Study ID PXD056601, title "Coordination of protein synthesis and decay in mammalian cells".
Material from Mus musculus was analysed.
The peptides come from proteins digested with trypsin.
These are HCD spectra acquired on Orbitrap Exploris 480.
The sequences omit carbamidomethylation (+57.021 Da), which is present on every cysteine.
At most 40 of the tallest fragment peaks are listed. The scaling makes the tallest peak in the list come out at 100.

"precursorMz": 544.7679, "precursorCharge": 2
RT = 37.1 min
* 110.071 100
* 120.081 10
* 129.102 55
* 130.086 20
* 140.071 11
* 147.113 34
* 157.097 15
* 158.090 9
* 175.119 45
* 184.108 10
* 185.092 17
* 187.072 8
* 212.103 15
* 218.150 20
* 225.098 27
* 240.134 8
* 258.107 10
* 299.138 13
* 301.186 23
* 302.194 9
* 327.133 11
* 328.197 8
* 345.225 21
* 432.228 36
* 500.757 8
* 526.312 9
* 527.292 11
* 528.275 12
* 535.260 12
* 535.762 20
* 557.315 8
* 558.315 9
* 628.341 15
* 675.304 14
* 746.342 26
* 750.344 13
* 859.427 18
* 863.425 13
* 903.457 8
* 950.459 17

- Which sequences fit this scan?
  QTIAEQENR (fairly high)

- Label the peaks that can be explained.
  y1: 175.119
y5: 675.304
y6: 746.342
y7: 859.427
y1-NH3: 158.090
b2-H2O: 212.103
precursor-H2O++: 535.762
Probably co-isolated: HSLSGSSPGMK/2 at m/z 544.26, with y1 147.113, b2 225.098, y4 432.228, y8 750.344, y9 863.425, y10 950.459